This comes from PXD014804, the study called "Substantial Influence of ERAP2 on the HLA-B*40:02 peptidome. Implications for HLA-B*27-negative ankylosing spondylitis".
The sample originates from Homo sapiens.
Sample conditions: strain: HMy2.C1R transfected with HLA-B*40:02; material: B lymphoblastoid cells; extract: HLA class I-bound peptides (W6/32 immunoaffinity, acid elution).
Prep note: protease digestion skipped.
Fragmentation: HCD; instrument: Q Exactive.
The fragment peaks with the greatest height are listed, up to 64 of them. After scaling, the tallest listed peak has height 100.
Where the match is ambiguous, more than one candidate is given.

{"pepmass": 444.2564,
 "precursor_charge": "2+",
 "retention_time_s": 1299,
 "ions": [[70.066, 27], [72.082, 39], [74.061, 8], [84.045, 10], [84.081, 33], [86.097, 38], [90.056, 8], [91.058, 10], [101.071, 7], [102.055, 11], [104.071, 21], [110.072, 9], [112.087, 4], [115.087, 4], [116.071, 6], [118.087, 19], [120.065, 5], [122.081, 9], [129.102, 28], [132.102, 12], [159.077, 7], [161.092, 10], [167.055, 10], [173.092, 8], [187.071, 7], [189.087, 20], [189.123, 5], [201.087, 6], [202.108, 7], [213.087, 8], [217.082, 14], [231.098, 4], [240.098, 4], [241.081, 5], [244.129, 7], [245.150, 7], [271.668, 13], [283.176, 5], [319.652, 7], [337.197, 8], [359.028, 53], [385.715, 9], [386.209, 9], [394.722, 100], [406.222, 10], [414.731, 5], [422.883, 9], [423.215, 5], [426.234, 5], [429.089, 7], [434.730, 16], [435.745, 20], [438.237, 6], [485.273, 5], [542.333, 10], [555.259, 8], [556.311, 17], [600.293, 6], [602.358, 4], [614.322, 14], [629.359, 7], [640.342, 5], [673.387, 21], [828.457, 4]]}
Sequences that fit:
- REVAGTRV	50%
Peak annotations:
72.082,imm(V)
435.745,prec-NH3++
118.087,y1
614.322,b6
102.055,imm(E)
84.045,imm(E-H2O)
385.715,b7++
74.061,imm(T)
112.087,imm(R-NH3)
602.358,y6